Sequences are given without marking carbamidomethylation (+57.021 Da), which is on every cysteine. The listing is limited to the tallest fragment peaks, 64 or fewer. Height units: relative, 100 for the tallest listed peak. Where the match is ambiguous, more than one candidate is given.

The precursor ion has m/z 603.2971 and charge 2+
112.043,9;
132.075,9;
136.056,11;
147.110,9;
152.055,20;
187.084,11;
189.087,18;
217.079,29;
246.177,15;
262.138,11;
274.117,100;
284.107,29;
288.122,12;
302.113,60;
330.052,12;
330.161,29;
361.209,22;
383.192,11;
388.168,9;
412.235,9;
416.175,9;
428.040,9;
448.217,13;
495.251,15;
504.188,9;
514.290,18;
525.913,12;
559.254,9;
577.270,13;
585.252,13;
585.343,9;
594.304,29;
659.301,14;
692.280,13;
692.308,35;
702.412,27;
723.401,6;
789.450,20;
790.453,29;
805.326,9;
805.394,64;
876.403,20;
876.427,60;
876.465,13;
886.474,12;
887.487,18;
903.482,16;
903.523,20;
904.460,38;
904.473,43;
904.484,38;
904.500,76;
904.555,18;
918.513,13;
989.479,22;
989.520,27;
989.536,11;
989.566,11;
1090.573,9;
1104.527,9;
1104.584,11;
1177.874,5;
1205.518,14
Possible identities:
1) TDLALDEWDK (confidence 0.99)
Modifications: none
Chemical formula: C53H80N12O20
Calculated mass: 1204.5612 Da
Mass error: +15.3 ppm
Matched intensity: 18%
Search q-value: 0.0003
From protein: Uncharacterized protein YeaO (yeaO, P76243)
Residues: 33-42
Order taken from the database: A4-L5
Explained peaks: y1 = 147.110 | y2 = 262.138 | y3 = 448.217 | y4 = 577.270 | y5 = 692.280 | y7 = 876.403 | y8 = 989.479 | y8(2+) = 495.251 | y9 = 1104.527 | b2 = 217.079 | b3 = 330.161 | b5 = 514.290 | y4-H2O = 559.254 | b4-H2O = 383.192 | a2 = 189.087

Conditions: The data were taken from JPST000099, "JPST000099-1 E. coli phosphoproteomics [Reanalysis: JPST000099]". Origin (species): Escherichia coli. The sample: extract: phosphopeptide enrichment. Protein cleavage by trypsin. The peptides were measured on TripleTOF 5600.